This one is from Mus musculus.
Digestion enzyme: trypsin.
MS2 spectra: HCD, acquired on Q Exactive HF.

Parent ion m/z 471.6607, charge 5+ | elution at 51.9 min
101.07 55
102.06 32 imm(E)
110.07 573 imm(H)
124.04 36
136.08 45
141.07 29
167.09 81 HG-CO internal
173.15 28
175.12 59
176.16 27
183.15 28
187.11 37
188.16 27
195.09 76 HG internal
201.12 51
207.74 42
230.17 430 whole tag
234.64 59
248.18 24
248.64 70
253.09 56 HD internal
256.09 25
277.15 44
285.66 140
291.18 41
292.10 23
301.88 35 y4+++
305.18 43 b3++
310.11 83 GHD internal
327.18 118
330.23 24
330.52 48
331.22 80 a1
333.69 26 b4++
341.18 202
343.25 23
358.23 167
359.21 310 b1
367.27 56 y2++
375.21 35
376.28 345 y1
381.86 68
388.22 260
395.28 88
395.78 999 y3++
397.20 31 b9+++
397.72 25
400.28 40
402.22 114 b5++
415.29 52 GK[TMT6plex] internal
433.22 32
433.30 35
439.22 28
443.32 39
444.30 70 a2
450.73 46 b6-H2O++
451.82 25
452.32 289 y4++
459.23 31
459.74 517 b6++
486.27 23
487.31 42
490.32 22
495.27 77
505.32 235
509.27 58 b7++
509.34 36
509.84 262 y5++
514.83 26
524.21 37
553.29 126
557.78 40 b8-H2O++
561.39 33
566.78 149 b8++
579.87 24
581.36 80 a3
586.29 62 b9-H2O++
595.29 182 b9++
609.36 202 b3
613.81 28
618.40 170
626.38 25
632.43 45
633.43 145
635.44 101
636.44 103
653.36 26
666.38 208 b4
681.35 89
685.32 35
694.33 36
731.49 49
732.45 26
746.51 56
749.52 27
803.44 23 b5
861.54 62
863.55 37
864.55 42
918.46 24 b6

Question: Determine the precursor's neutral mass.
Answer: The m/z less the proton mass (1.00728), all multiplied by 5, is 2353.267 Da.

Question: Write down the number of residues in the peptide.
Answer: Length: 15 residues.

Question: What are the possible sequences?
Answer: [TMT6plex]-EIHGHDVDGM[Oxidation]DLGK[TMT6plex]K[TMT6plex] (confidence 0.99)

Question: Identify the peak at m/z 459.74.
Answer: Peak at m/z 459.74, assigned b6++: the first 6 residues (EIHGHD), charge 2+.

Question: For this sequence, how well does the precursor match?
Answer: The error is +0.1 ppm, given a calculated m/z of 471.6606.

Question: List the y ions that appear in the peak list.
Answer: y1, y2, y3, y4 and y5.

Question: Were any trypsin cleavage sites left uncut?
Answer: 1 left uncut: after K14.